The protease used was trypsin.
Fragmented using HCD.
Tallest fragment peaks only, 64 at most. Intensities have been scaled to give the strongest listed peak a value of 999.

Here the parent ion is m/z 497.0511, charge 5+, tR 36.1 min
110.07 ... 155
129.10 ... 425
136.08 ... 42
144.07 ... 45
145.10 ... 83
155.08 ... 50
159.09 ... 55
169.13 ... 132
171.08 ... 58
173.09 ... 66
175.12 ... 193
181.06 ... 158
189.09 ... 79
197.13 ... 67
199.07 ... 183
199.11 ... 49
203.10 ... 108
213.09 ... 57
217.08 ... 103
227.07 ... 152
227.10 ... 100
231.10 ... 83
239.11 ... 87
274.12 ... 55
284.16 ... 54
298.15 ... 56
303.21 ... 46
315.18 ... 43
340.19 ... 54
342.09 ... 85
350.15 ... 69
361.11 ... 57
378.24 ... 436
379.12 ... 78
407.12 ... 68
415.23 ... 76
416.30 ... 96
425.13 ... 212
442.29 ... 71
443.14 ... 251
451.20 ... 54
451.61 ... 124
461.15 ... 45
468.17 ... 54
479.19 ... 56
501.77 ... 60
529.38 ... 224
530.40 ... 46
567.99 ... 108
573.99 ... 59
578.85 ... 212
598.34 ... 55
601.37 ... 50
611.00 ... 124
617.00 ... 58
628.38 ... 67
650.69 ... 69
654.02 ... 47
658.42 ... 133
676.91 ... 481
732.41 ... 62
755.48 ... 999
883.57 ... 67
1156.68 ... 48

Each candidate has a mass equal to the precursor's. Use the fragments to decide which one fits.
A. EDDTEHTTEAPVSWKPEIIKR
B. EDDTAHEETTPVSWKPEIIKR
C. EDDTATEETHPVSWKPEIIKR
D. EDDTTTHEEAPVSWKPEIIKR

Result: C, EDDTATEETHPVSWKPEIIKR.

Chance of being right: 99%
Matched peaks:
175.12 → y1
303.21 → y2
416.30 → y3
529.38 → y4
658.42 → y5
755.48 → y6
378.24 → y6^2
883.57 → y7
442.29 → y7^2
1156.68 → y9
578.85 → y9^2
628.38 → y10^2
676.91 → y11^2
451.61 → y11^3
573.99 → y14^3
617.00 → y15^3
650.69 → y16^3
461.15 → b4
227.07 → b2-H2O
342.09 → b3-H2O
443.14 → b4-H2O
217.08 → a2
145.10 → internal TA-CO
155.08 → internal TA-H2O
169.13 → internal PV-CO
173.09 → internal TA
197.13 → internal PV
199.11 → internal PE-CO
203.10 → internal TE-CO
213.09 → internal TE-H2O
227.10 → internal PE
231.10 → internal TE
239.11 → internal TH
274.12 → internal SW
284.16 → internal PVS
315.18 → internal WK
340.19 → internal PEI
598.34 → internal PVSWK
110.07 → immonium H
159.09 → immonium W